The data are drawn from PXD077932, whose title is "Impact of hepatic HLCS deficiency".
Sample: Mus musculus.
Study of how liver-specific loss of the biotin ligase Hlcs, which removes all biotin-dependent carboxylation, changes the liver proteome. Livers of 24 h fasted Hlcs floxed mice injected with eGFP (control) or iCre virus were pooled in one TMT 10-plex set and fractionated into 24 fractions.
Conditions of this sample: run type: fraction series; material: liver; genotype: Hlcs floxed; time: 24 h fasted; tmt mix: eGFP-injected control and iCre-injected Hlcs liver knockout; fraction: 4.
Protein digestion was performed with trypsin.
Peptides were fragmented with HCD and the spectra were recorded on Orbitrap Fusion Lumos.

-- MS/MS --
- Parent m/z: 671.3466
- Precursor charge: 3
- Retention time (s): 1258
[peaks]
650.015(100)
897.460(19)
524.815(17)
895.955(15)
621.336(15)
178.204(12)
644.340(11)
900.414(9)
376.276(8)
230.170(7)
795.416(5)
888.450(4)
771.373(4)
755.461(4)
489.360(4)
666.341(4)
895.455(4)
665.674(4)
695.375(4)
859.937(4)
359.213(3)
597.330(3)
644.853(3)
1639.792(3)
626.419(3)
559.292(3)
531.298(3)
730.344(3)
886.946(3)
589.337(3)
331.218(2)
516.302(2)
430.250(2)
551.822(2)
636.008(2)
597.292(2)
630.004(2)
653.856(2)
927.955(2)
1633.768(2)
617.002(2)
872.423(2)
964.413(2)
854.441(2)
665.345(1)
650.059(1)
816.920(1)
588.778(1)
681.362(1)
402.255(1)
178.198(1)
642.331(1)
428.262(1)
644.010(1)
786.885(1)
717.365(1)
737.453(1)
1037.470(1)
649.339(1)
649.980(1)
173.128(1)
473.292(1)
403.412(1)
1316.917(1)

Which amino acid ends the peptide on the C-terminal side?
K, lysine.

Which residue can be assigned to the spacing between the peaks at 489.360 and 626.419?
The match is histidine (H): gap 137.059, residue mass 137.059.

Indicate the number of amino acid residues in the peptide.
Residues: 12.

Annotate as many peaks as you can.
376.276	y1 +K(+229.16)
489.360	y2 +I
626.419	y3 +H
755.461	y4 +E
524.815	y6(2+) +HR
589.337	y7(2+) +E
653.856	y8(2+) +E
359.213	b1 +(+229.16)-E
430.250	b2 +A
559.292	b3 +E
964.413	b6 +M(+15.99)EE
737.453	y4-H2O
516.302	y6-NH3(2+)
644.853	y8-H2O(2+)
642.331	b4-CH4SO
771.373	b5-CH4SO
900.414	b6-CH4SO
1037.470	b7-CH4SO
331.218	a1
402.255	a2
531.298	a3
650.015	prec-CH4SO(3+)
665.345	prec-H2O(3+)
665.674	prec-NH3(3+)
230.170	intact tag

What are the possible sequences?
1) (+229.16)-EAEM(+15.99)EEHREHIK(+229.16)	firm, 99%

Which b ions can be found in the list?
b1, b2, b3 and b6.

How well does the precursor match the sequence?
A theoretical m/z of 671.3472 puts the error at -0.9 ppm.

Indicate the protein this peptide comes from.
Eukaryotic translation initiation factor 4 gamma 1 (Eif4g1, Q6NZJ6), residues 1012 to 1023.